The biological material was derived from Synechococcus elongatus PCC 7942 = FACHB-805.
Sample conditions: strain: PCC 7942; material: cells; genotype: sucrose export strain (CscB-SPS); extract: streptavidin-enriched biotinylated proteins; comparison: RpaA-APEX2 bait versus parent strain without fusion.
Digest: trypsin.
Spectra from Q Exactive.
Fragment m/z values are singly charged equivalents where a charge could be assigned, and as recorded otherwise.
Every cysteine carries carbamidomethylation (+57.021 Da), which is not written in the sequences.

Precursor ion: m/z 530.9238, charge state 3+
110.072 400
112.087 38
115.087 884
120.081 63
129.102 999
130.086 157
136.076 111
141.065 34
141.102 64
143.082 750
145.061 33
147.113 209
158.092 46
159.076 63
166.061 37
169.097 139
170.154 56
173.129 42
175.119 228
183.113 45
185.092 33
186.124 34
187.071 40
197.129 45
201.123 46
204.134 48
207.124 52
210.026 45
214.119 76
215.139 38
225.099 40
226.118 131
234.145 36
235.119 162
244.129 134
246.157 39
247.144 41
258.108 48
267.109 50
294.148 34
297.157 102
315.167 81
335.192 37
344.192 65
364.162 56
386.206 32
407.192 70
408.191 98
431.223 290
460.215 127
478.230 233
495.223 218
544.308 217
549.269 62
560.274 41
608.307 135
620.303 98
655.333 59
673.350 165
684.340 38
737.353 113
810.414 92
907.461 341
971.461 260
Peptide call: AAADKYPHEISGGM[Oxidation]K (very strong)
Calculated monoisotopic mass: 1589.7508 Da
Mass error: -0.8 ppm
Matched intensity: 81%
Cleavages seen: 9 of 14
Protein: Nitrate import ATP-binding protein NrtC (nrtC, P38045)
Residues: 130-144
Protein's organism: Synechococcus elongatus
Precursor neutral mass: 1589.750 Da
Order not shown by the fragments: D4-Y6, P7-H8
Labelled peaks:
110.072 400 imm(H)
112.087 38 ?
115.087 884 a_2
120.081 63 ?
129.102 999 y_1-H2O
130.086 157 y_1-NH3
136.076 111 imm(Y)
141.065 34 ?
141.102 64 ?
143.082 750 b_2
145.061 33 int SG
147.113 209 y_1
158.092 46 ?
159.076 63 int AD-CO
166.061 37 ?
169.097 139 ?
170.154 56 ?
173.129 42 int IS-CO
175.119 228 ?
183.113 45 int IS-H2O
185.092 33 ?
186.124 34 a_3
187.071 40 int AD
197.129 45 ?
201.123 46 int IS
204.134 48 ?
207.124 52 int PH-CO
210.026 45 ?
214.119 76 b_3
215.139 38 ?
225.099 40 ?
226.118 131 ?
234.145 36 ?
235.119 162 int PH
244.129 134 int DK
246.157 39 ?
247.144 41 ?
258.108 48 int AAD
267.109 50 int HE
294.148 34 y_2
297.157 102 ?
315.167 81 int ADK
335.192 37 ?
344.192 65 y_4-CH4SO
364.162 56 int PHE
386.206 32 int AADK
407.192 70 int DKY
408.191 98 y_4
431.223 290 y_5-CH4SO
460.215 127 ?
478.230 233 int ADKY
495.223 218 y_5
544.308 217 y_6-CH4SO
549.269 62 ?
560.274 41 ?
608.307 135 y_6
620.303 98 b_6
655.333 59 ?
673.350 165 y_7-CH4SO
684.340 38 ?
737.353 113 y_7
810.414 92 y_8-CH4SO
907.461 341 y_9-CH4SO
971.461 260 y_9